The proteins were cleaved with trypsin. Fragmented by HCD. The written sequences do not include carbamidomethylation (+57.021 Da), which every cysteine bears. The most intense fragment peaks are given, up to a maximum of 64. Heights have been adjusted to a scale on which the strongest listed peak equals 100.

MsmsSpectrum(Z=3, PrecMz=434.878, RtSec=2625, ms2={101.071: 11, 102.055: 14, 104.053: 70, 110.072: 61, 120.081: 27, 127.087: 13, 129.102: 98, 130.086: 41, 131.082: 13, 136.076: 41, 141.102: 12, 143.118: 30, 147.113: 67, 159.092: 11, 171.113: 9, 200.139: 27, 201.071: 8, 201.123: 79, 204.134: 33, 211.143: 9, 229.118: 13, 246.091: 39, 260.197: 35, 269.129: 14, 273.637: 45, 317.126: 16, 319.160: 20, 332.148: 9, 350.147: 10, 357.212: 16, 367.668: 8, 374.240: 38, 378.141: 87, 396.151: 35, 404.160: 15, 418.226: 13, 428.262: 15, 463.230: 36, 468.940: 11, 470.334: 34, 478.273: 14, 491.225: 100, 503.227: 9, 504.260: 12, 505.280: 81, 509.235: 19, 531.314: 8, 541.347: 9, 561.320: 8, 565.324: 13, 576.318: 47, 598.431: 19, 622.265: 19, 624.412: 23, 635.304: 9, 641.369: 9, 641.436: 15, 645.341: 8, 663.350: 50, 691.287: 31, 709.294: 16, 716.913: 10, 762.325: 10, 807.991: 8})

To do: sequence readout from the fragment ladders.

Taking the precursor at m/z 434.878 with its charge of 3+, we get a neutral mass of 1301.612 Da.

y series from the C-terminal end, starting value H2O + H+ (19.018):
y1 147.113: +128.095 = K
y2 260.197: +113.084 = L/I
y3 374.240: +114.043 = N
y4 505.280: +131.040 = M
y5 576.318: +71.038 = A
y6 663.350: +87.032 = S
MH+ exceeds the last y ion by 639.27, corresponding to an unread stretch

b series from the N-terminal end, starting value H+ (1.007):
b ion 396.151: +395.144 = an unread stretch
b ion 509.235: +113.084 = L/I

From b 509.235, y 663.350 and the neutral mass: 131.04 = M

These singly charged ions give only part of the sequence: [395.144]LMSAMNLK. Read L as L or I.

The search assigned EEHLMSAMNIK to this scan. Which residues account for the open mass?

395.144 Da is EEH, whose residues add up to 395.144.
Whole peptide: calculated 1301.611 Da, measured 1301.612.

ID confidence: very high
Marked peaks: b4-H2O (491.225), y1-H2O (129.102), b3-H2O (378.141), y4 (505.280), imm(M) (104.053), y1 (147.113), imm(H) (110.072), y6 (663.350), y5 (576.318), y1-NH3 (130.086), int MN (246.091), y3 (374.240), y2 (260.197), b3 (396.151), b5-H2O (622.265), b4 (509.235), y3-NH3 (357.212), b6-H2O (709.294), int AMN (317.126), int SAMN (404.160), a1 (102.055), y6-H2O (645.341)